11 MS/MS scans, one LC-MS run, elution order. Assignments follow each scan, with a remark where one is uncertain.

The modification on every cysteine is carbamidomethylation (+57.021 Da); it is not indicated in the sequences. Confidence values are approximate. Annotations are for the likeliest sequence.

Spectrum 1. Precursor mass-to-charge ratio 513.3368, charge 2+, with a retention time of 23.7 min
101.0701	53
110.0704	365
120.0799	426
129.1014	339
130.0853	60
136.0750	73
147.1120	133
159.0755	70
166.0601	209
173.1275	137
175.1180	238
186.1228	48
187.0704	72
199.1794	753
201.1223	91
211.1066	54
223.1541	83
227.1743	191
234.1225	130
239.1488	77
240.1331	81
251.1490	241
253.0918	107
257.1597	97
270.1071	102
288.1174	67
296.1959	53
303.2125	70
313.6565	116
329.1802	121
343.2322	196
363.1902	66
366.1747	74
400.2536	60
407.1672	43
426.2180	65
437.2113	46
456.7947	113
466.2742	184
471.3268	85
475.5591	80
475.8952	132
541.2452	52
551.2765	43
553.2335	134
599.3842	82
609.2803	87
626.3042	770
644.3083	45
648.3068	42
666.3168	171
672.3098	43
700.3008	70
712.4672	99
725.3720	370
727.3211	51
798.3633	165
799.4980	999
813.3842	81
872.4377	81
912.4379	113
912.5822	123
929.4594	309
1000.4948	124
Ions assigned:
101.0701 immonium Q
129.1014 y(1)-H2O
130.0853 y(1)-NH3
147.1120 y(1)
199.1794 a(2)
227.1743 b(2)
296.1959 b(3)-H2O
329.1802 int. SIQ
343.2322 y(3)
400.2536 y(7) 2+
456.7947 y(8) 2+
471.3268 y(4)
599.3842 y(5)
712.4672 y(6)
799.4980 y(7)
912.5822 y(8)
Best candidate: IISIQKPVK
Estimated confidence: 99%
Other candidates: nothing close
Chemical formula: C48H88N12O12
Bonds covered: 7 of 8
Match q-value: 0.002
Likely interfering peptide: IIAWDHNR/2 at m/z 512.77, with y(1) 175.1180, y(3) 426.2180, y(4) 541.2452, y(5) 727.3211, y(6) 798.3633

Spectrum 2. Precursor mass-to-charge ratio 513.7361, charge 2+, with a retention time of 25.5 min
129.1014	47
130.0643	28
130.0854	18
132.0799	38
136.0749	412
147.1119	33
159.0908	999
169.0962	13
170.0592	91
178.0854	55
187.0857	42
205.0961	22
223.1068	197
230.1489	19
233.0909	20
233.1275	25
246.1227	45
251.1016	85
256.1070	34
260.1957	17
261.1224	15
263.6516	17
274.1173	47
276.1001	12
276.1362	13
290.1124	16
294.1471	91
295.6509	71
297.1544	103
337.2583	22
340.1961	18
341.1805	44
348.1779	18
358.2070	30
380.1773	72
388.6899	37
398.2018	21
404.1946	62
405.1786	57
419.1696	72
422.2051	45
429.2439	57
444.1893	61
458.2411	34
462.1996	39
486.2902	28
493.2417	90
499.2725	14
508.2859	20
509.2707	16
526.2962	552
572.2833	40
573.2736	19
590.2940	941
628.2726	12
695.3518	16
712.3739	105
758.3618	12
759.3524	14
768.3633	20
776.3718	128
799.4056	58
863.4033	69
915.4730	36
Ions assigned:
129.1014 y(1)-H2O
130.0854 y(1)-NH3
136.0749 immonium Y
147.1119 y(1)
159.0908 immonium W
169.0962 int. PA
223.1068 a(2)
230.1489 y(2)-CH4SO
233.0909 b(2)-H2O
246.1227 int. SW-CO
251.1016 b(2)
256.1070 int. SW-H2O
263.6516 y(5)-CH4SO 2+
274.1173 int. SW
276.1001 int. QM(ox)
276.1362 y(2)-H2O
294.1471 y(2)
295.6509 y(5) 2+
297.1544 int. PAQ
358.2070 y(3)-CH4SO
380.1773 y(6)-NH3 2+
388.6899 y(6) 2+
404.1946 y(3)-H2O
405.1786 y(3)-NH3
419.1696 b(3)-H2O
422.2051 y(3)
429.2439 y(4)-CH4SO
444.1893 int. PAQM(ox)
493.2417 y(4)
526.2962 y(5)-CH4SO
573.2736 y(5)-NH3
590.2940 y(5)
712.3739 y(6)-CH4SO
759.3524 y(6)-NH3
776.3718 y(6)
799.4056 y(7)-CH4SO
863.4033 y(7)
Best candidate: YSWPAQM(ox)K
Estimated confidence: 99%
Other candidates: nothing close
Chemical formula: C47H67N11O13S
Bonds covered: 7 of 7
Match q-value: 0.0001

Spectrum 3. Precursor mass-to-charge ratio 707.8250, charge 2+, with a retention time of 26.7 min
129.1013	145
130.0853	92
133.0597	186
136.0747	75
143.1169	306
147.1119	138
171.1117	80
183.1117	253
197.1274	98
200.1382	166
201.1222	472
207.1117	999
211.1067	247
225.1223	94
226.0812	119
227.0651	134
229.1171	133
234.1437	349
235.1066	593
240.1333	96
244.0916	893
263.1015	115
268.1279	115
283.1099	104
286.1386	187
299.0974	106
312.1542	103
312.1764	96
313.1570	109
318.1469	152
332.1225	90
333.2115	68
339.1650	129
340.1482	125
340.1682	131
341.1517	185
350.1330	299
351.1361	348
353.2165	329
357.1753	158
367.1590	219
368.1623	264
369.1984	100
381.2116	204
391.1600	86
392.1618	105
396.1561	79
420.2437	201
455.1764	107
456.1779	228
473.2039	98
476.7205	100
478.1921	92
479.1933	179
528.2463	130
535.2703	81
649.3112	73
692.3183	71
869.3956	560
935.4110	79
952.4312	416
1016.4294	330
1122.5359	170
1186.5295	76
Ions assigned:
129.1013 y(1)-H2O
130.0853 y(1)-NH3
136.0747 immonium Y
147.1119 y(1)
201.1222 a(2)
211.1067 b(2)-H2O
229.1171 b(2)
234.1437 y(2)
268.1279 b(3)-H2O
286.1386 b(3)
318.1469 int. GIM(ox)
333.2115 y(3)
381.2116 b(4)-H2O
420.2437 y(4)
528.2463 b(5)-H2O
535.2703 y(5)
649.3112 y(6)
869.3956 y(8)
952.4312 y(9)-CH4SO
1016.4294 y(9)
1122.5359 y(11)-CH4SO
1186.5295 y(11)
Best candidate: EVGIM(ox)YGNDSVSK
Estimated confidence: 99%
Other candidates: nothing close
Chemical formula: C59H95N15O23S
Bonds covered: 10 of 12
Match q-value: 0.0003

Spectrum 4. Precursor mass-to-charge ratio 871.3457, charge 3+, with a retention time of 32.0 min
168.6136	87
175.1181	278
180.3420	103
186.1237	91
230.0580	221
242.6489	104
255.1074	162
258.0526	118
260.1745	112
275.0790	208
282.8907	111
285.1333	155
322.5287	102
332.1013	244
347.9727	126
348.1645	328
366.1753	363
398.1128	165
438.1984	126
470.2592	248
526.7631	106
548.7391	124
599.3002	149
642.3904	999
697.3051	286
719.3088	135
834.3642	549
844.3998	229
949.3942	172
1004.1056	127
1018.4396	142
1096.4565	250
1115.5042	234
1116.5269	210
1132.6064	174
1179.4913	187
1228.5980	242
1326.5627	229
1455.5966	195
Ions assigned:
175.1181 y(1)
258.0526 b(2)-NH3
275.0790 b(2)
332.1013 b(3)
697.3051 y(5)
834.3642 y(6)
949.3942 y(7)
1096.4565 y(8)
Best candidate: CNGTM(ox)GTQGSVEFMFDHTCNFR
Estimated confidence: 60%
Other candidates: CNGTMGTQGSVEFM(ox)FDHTCNFR, probability 30%
Positional isomers that this scan does not fully resolve.

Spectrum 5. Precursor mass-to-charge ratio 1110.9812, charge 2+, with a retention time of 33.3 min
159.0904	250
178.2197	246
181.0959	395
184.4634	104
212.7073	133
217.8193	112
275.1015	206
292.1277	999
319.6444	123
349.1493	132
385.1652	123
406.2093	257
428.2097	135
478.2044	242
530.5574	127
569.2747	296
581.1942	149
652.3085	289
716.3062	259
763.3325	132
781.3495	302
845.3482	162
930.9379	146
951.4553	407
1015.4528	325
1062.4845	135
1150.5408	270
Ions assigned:
159.0904 immonium W
275.1015 b(2)-NH3
292.1277 b(2)
406.2093 y(3)
428.2097 int. QGIE
478.2044 b(3)
569.2747 y(4)
652.3085 y(5)-CH4SO
716.3062 y(5)
781.3495 y(6)-CH4SO
845.3482 y(6)
951.4553 y(8)-CH4SO
1015.4528 y(8)
Best candidate: YQWANNETAQGIEM(ox)YCVK
Estimated confidence: 90%
Other candidates: nothing close
Chemical formula: C96H141N25O32S2
Bonds covered: 7 of 17
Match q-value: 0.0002

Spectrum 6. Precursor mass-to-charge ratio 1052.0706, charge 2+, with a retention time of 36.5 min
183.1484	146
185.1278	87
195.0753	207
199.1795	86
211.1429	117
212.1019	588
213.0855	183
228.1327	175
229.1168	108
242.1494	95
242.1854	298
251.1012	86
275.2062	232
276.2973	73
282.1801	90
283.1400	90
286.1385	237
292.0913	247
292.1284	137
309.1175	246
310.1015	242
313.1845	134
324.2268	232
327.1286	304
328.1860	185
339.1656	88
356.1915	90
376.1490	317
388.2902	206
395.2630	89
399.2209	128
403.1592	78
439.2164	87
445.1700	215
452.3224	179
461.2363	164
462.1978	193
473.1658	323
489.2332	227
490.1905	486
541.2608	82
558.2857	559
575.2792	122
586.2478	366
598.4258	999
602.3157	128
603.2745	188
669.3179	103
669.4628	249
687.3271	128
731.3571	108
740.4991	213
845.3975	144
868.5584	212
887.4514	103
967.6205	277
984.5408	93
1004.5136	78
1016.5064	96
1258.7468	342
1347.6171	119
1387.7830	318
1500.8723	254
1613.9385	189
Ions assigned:
183.1484 int. PI-CO
195.0753 b(2)-NH3
211.1429 int. PI
212.1019 b(2)
213.0855 int. PD
228.1327 int. QV
242.1854 int. LK
275.2062 y(2)
282.1801 int. API
292.1284 int. YQ
309.1175 b(3)-H2O
310.1015 b(3)-NH3
324.2268 int. PIL
327.1286 b(3)
356.1915 int. QVQ
376.1490 int. PDY
388.2902 y(3)
395.2630 int. APIL
452.3224 int. PILK
462.1978 a(4)
473.1658 b(4)-NH3
489.2332 int. PDYL
490.1905 b(4)
575.2792 a(5)
586.2478 b(5)-NH3
598.4258 y(5)
602.3157 int. PDYLI
603.2745 b(5)
669.4628 y(6)
731.3571 int. PDYLIE
740.4991 y(7)
845.3975 b(7)
868.5584 y(8)
967.6205 y(9)
1258.7468 y(11)
1387.7830 y(12)
1500.8723 y(13)
Best candidate: NPDYLIEYQVQAAPILKK
Estimated confidence: 99%
Other candidates: nothing close
Chemical formula: C98H155N23O28
Bonds covered: 13 of 17
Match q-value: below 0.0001
Likely interfering peptide: IDVALQVQGYQSIEPNAEK/2 at m/z 1051.54, with b(2) 229.1168, b(3) 328.1860, b(4) 399.2209, y(4) 461.2363, y(5) 558.2857, y(6) 687.3271

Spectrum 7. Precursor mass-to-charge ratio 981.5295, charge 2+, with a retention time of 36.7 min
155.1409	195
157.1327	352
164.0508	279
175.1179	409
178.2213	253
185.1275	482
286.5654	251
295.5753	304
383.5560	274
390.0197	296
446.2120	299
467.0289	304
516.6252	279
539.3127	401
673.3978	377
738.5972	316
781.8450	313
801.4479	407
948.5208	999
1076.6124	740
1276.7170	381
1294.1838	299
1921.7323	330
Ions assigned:
157.1327 a(2)
175.1179 y(1)
185.1275 b(2)
673.3978 y(6)
801.4479 y(7)
948.5208 y(8)
1076.6124 y(9)
1276.7170 y(11)
Best candidate: IAIGTDDSIKFQLSNAIR
Estimated confidence: 90%
Other candidates: nothing close
Chemical formula: C86H144N24O28
Bonds covered: 7 of 17
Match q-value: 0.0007

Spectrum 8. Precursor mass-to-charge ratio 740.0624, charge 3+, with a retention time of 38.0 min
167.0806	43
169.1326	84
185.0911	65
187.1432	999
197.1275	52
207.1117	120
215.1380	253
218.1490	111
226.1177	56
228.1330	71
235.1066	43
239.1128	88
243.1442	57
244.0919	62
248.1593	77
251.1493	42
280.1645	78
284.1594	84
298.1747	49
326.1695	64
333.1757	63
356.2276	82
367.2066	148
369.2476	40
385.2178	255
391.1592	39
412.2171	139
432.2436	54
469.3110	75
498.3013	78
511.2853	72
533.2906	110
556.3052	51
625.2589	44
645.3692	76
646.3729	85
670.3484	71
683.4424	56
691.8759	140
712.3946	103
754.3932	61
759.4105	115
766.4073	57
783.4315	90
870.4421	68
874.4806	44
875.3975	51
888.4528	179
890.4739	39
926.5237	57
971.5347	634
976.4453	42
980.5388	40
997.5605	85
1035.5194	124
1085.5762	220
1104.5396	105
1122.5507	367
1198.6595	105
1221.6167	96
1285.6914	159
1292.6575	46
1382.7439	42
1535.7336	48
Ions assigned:
187.1432 a(2)
197.1275 b(2)-H2O
207.1117 int. SF-CO
215.1380 b(2)
228.1330 int. LN
235.1066 int. SF
239.1128 int. HT
243.1442 int. NK
244.0919 int. NE
248.1593 y(2)
251.1493 int. LH
356.2276 int. LNK
367.2066 y(3)-H2O
385.2178 y(3)
391.1592 int. FEN
469.3110 int. ILNK
498.3013 y(4)
645.3692 y(5)
683.4424 b(6)
759.4105 y(6)
870.4421 y(7)-H2O
888.4528 y(7)
926.5237 b(8)
980.5388 b(9)-NH3
997.5605 b(9)
1035.5194 y(8)
1104.5396 y(9)-H2O
1122.5507 y(9)
1221.6167 y(10)
1292.6575 y(11)
1535.7336 y(13)
Best candidate: TILNKLNEAVSFENFLHTK
Estimated confidence: 99%
Other candidates: nothing close
Chemical formula: C101H160N26O30
Bonds covered: 12 of 18
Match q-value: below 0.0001

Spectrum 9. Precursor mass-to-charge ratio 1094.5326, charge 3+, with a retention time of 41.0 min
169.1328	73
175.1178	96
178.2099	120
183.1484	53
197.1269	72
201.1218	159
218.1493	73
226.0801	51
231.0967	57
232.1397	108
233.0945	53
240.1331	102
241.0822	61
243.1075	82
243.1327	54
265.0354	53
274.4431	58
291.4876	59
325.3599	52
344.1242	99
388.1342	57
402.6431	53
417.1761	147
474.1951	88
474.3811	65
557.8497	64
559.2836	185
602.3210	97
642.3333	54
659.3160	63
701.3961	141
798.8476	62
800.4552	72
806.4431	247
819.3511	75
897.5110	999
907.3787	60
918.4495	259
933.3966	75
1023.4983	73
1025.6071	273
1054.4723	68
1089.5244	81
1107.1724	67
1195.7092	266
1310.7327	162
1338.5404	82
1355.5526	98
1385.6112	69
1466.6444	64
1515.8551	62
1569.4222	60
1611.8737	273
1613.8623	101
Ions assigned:
169.1328 int. PV-CO
175.1178 y(1)
197.1269 int. PV
231.0967 int. TE
232.1397 y(2)
233.0945 b(2)
243.1327 int. IE
344.1242 b(3)-H2O
388.1342 int. EEE
417.1761 int. PGFD
474.1951 int. PGFDG
602.3210 y(6)
701.3961 y(7)
800.4552 y(8)
806.4431 y(16) 2+
819.3511 b(7)
897.5110 y(9)
933.3966 b(8)
1025.6071 y(10)
1195.7092 y(12)
1310.7327 y(13)
1611.8737 y(16)
Best candidate: MTEEEKANFLMGTGMPGFDGIKPVVGAIEGR
Estimated confidence: 90%
Other candidates: nothing close
Chemical formula: C143H229N37O45S3
Bonds covered: 13 of 30
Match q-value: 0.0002

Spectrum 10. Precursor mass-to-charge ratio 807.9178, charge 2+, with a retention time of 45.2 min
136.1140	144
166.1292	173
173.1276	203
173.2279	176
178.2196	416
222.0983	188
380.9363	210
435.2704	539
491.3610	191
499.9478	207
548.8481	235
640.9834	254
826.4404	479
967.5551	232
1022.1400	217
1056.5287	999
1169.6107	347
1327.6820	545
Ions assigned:
435.2704 y(3)
826.4404 y(6)
1056.5287 y(8)
1169.6107 y(9)
1327.6820 y(11)
Best candidate: STVGTITEIYDFLR
Estimated confidence: 90%
Other candidates: nothing close
Chemical formula: C73H115N17O24
Bonds covered: 5 of 13
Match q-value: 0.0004

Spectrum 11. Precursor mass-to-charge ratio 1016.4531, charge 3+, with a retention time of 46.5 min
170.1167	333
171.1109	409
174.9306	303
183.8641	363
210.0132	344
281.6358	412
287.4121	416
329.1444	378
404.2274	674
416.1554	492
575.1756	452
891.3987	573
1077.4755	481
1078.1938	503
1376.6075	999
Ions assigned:
329.1444 int. AADA
404.2274 y(3)
891.3987 b(7)
1077.4755 b(9)
1376.6075 b(12)
Best candidate: FRNESWAADALDMMYLDEENLEWAK
Estimated confidence: 60%
Other candidates: nothing close

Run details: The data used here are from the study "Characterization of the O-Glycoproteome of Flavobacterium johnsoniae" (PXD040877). Sample species: Flavobacterium johnsoniae UW101. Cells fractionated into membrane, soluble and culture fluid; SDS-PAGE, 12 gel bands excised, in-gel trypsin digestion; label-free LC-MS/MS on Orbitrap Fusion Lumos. Conditions of this sample: strain: UW101; material: soluble fraction; extract: SDS-PAGE gel bands, trypsin digest. The sample was digested using trypsin. The data come from Orbitrap Fusion Lumos.